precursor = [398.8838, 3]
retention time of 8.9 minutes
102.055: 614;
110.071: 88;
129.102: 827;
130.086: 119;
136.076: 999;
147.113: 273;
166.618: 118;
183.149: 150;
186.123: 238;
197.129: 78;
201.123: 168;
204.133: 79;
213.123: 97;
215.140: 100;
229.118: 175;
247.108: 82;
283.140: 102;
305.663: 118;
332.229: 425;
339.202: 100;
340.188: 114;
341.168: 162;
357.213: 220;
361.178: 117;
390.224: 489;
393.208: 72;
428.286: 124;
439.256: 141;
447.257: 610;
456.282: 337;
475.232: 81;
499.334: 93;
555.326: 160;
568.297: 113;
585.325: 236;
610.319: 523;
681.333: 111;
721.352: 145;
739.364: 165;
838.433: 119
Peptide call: KVEVEYDGKK
How sure: very strong
Mods: none
Elemental formula: C53H87N13O18
Bond coverage: 6 of 9
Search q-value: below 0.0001
Source protein: DNA gyrase subunit B (gyrB, B2URM5)
Location: 267-276
Protein's organism: Akkermansia muciniphila
Observed mass: 1193.630 Da
Residues whose order the peaks leave open: K1-E3, G8-K9
Peaks accounted for:
147.11 → y1
332.23 → y3
166.62 → y3^2
447.26 → y4
610.32 → y5
305.66 → y5^2
739.36 → y6
838.43 → y7
357.21 → b3
456.28 → b4
585.33 → b5
129.10 → y1-H2O
130.09 → y1-NH3
721.35 → y6-H2O
361.18 → y6-H2O^2
475.23 → y8-H2O^2
339.20 → b3-H2O
340.19 → b3-NH3
439.26 → b4-NH3
568.30 → b5-NH3
428.29 → a4
393.21 → parent-NH3^3
186.12 → int(GK)
201.12 → int(VE-CO)
229.12 → int(VE)
102.06 → imm(E)
136.08 → imm(Y)

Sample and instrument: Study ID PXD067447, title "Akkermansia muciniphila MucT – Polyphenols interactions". Sample source (organism): Akkermansia muciniphila ATCC BAA-835. Sample details: strain: MucT (ATCC BAA-835); material: cells; medium: basal medium; treatment: vehicle control; time: 21 h. The protease here was trypsin. Recorded with HCD fragmentation (instrument: Orbitrap Exploris 480).